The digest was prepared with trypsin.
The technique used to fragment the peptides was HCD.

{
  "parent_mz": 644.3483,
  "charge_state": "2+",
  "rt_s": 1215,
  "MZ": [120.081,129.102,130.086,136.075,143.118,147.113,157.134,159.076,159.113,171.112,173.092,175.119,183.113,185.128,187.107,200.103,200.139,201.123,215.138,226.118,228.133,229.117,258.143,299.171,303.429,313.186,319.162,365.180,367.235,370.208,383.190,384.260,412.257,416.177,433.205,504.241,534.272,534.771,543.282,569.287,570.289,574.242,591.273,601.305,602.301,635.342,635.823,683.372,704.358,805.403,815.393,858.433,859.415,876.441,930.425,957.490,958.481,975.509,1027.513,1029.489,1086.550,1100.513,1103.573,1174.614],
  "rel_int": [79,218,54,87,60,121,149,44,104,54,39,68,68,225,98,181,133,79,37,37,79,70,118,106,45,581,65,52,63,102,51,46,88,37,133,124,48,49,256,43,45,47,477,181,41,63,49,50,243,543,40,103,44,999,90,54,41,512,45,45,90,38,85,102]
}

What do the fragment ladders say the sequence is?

The precursor sits at m/z 644.3483 with charge 2+, so the neutral mass is 1286.682 Da.

y series from the C-terminal end, starting value H2O + H+ (19.018):
y1 147.113: +128.095 = K
y3 319.162: +172.049 = a gap that fits D + G (order open)
y4 433.205: +114.043 = N
y5 504.241: +71.036 = A
y6 591.273: +87.032 = S
y7 704.358: +113.085 = L/I
y8 805.403: +101.045 = T
y9 876.441: +71.038 = A
y10 975.509: +99.068 = V
y11 1103.573: +128.064 = Q
y12 1174.614: +71.041 = A
From the last y ion to the whole peptide (MH+): 113.08 = L/I

b-ion series, N-terminus onward, starting at 1.007 (a proton):
b2 185.128: +184.121 = a gap that fits A + L/I (order open)
b3 313.186: +128.058 = Q
b4 412.257: +99.071 = V

Combined: LAQVATLSAN[gap 172.049]K. These steps give only the mass of each gap. L is written for L/I.

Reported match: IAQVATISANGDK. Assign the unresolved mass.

The gap of 172.049 is GD, calculated 172.048.
The peptide's calculated mass is 1286.683 Da.

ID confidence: 99%
Peak assignments:
129.102,y1-H2O
130.086,y1-NH3
143.118,VA-CO internal
147.113,y1
157.134,a2
159.076,SA internal
171.112,VA internal
173.092,AT internal
183.113,IS-H2O internal
185.128,b2
200.103,AQ internal
200.139,QV-CO internal
201.123,IS internal
215.138,TI internal
228.133,QV internal
299.171,AQV internal
313.186,b3
319.162,y3
370.208,AQVA internal
384.260,a4
412.257,b4
416.177,y4-NH3
433.205,y4
504.241,y5
543.282,y11-H2O^2+
574.242,y6-NH3
591.273,y6
635.342,p-H2O^2+
704.358,y7
805.403,y8
858.433,y9-H2O
859.415,y9-NH3
876.441,y9
957.490,y10-H2O
958.481,y10-NH3
975.509,y10
1086.550,y11-NH3
1103.573,y11
1174.614,y12